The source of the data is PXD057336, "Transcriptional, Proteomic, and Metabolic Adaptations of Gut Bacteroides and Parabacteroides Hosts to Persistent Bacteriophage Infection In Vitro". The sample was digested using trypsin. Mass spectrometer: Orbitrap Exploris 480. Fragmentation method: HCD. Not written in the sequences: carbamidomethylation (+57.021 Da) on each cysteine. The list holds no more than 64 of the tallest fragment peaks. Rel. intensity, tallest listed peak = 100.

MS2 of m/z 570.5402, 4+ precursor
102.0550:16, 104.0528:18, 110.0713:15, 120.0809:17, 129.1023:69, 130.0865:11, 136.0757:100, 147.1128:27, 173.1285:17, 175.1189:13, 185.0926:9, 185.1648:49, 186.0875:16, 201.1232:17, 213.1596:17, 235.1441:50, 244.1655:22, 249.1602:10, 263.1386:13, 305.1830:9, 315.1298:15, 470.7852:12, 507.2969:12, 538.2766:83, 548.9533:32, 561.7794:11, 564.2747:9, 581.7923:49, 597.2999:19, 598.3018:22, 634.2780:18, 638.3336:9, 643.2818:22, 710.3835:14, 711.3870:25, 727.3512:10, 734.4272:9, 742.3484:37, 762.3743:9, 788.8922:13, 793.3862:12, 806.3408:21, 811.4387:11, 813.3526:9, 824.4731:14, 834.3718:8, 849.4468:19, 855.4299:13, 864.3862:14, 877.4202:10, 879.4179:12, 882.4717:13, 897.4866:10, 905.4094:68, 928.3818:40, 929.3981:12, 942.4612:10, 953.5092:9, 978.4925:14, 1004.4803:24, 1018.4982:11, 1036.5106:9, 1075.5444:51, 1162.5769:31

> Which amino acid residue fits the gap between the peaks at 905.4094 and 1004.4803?
Measured gap 99.0709 versus residue mass 99.0684: a match to valine (V).

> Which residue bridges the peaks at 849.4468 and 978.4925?
The residue mass of glutamate (E) is 129.0426, which matches the gap of 129.0457.

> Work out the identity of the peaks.
147.1128  y1
507.2969  y4
734.4272  y6
849.4468  y7
978.4925  y8
1075.5444  y9
538.2766  y9^2+
1162.5769  y10
581.7923  y10^2+
638.3336  y11^2+
263.1386  b2
834.3718  b7
905.4094  b8
1004.4803  b9
129.1023  y1-18
130.0865  y1-17
235.1441  a2
877.4202  a8
173.1285  int(IS-28)
185.0926  int(SP)
185.1648  int(VI-28)
201.1232  int(IS)
213.1596  int(VI)
102.0550  Imm-E
104.0528  Imm-M
136.0757  Imm-Y

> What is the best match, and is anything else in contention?
VYNDRDAAVISPEDNLTMKK (confidence 99%)

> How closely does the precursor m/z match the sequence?
The error is +2.3 ppm relative to the theoretical m/z of 570.5389.

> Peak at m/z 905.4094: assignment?
m/z 905.4094 is identified as b8, representing the first 8 residues (VYNDRDAA), charge 1+.

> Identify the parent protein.
Type II toxin-antitoxin system HipA family toxin (DWX27_23595, A0A3E4KWY9, Bacteroides intestinalis), residues 145 to 164.

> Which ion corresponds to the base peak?
m/z 136.0757 is Imm-Y: the immonium ion of tyrosine.